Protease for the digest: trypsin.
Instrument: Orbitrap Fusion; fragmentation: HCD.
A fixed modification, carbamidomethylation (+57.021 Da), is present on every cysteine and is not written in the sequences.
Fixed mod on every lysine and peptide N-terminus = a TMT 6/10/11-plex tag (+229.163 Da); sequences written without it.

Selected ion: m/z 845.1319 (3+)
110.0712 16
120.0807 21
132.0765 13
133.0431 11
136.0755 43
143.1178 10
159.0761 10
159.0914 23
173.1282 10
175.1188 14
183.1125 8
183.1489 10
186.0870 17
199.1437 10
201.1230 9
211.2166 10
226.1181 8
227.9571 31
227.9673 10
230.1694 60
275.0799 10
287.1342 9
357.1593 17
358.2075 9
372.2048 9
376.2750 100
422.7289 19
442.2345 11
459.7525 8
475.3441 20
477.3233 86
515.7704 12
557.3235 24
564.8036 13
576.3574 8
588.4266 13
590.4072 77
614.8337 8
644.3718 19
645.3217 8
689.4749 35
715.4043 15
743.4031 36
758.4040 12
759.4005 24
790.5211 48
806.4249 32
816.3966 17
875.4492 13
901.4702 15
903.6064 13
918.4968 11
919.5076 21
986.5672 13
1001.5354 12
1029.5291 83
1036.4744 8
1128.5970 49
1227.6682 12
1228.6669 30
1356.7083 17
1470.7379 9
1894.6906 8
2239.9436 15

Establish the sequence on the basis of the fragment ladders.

Precursor record: m/z 845.1319 | charge 3+ | neutral mass 2532.374 Da.

y ions: C-terminus first, starting mass water plus a proton (19.018):
y1 376.2750: +357.2572 = K(+229.16)
y2 477.3233: +101.0483 = T
y3 590.4072: +113.0839 = L/I
y4 689.4749: +99.0677 = V
y5 790.5211: +101.0462 = T
y6 903.6064: +113.0853 = L/I
Last y -> MH+ (whole peptide): 1629.77 = a stretch that the mass alone does not identify

b series (read from the N-terminus; start 1.007, a proton):
b? 557.3235: +556.3162 = a stretch that the mass alone does not identify
b? 743.4031: +186.0796 = W
b? 901.4702: +158.0671 = possibly A + S, or G + T (order not shown)
b? 1029.5291: +128.0589 = Q
b? 1128.5970: +99.0679 = V
b? 1227.6682: +99.0712 = V
b? 1356.7083: +129.0401 = E
b? 1470.7379: +114.0296 = N

From b 1470.7379, y 903.6064 and the neutral mass: 160.04 = C(+57.02)

Sequence with mass gaps: <gap 556.3162>W<gap 158.0671>QVVENCLTVLTK. Each L may be isoleucine.

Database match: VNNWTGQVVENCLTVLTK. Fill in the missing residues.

- (tmt)-VNN: calculated 556.317, observed 556.3162
- TG: calculated 158.069, observed 158.0671
Its calculated mass is 2532.378 Da, and the precursor gives 2532.374.

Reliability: confident
Peak labels:
C(cam) immonium: 133.04
int. TG: 159.08
W immonium: 159.09
int. TV-CO: 173.13
int. TV-H2O: 183.11
int. GQ: 186.09
int. VV: 199.14
int. TV: 201.12
tag ion: 230.17
int. NC: 275.08
int. TGQ: 287.13
y1: 376.28
y2: 477.32
b3: 557.32
y3: 590.41
y4: 689.47
a4: 715.40
b4: 743.40
y5: 790.52
b6: 901.47
y6: 903.61
a7: 1001.54
b7: 1029.53
b8: 1128.60
b9: 1227.67
b10: 1356.71
b11: 1470.74